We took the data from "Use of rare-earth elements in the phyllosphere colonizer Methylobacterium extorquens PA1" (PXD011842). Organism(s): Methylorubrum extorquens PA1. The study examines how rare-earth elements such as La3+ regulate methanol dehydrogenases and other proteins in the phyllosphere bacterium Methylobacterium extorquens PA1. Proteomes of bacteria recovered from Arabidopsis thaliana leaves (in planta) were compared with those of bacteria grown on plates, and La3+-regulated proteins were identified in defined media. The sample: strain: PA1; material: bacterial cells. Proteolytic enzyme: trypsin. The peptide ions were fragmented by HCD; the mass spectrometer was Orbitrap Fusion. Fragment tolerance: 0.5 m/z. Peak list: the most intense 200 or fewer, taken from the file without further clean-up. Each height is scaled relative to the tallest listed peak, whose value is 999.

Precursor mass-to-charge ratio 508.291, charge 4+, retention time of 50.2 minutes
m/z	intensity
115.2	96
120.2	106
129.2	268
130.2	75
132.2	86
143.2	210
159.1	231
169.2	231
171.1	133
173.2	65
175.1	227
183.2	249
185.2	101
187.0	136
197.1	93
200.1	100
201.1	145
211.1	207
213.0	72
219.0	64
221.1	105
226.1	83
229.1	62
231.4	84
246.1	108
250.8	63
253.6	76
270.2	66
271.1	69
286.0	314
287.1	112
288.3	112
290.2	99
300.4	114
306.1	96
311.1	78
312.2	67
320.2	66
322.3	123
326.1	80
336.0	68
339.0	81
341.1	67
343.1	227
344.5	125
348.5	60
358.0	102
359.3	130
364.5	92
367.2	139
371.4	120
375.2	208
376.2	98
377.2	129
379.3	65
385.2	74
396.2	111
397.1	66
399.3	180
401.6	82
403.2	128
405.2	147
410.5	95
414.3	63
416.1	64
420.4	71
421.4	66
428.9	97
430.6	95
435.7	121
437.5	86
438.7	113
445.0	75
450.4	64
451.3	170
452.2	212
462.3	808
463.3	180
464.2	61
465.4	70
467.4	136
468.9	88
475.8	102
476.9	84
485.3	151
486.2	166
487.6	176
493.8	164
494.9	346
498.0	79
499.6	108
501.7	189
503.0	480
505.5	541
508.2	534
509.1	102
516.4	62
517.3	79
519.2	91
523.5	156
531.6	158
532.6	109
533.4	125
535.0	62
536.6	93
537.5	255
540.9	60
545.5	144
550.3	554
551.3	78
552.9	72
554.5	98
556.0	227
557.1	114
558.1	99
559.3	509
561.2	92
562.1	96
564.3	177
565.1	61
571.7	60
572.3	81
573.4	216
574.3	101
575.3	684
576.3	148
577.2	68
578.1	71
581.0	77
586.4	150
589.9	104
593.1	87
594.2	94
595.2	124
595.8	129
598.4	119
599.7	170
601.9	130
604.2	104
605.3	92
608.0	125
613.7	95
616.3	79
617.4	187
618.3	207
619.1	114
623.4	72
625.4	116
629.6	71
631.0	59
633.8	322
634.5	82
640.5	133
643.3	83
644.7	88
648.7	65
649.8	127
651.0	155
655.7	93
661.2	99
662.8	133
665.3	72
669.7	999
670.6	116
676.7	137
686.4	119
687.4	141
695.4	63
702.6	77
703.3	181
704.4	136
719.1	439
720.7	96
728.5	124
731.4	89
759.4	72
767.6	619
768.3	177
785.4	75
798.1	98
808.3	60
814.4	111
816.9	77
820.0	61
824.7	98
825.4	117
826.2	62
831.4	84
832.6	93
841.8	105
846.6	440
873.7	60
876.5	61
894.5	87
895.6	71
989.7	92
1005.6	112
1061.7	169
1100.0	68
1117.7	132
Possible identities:
- IAHEIKNPLTPIQLSAER (very strong)
Elemental formula: C90H152N26O27 | Matched intensity: 19% | Bond coverage: 10 of 17 | Order not fixed by the main ion series: I1-A2, H3-E4, I5-K6, N7-T10, A16-E17
Peak identities: y1+ 175.1; b2+ 185.2; y3+ 375.2; b4+ 451.3; y4+ 462.3; y4+ iso1 463.3; b10-H2O++ 550.3; b10++ 559.3; b5+ or y10++ 564.3; y5+ 575.3; y5+ iso1 576.3; b11++ 608.0; y12++ 669.7; y6+ 703.3; b13++ 728.5; b10+ 1117.7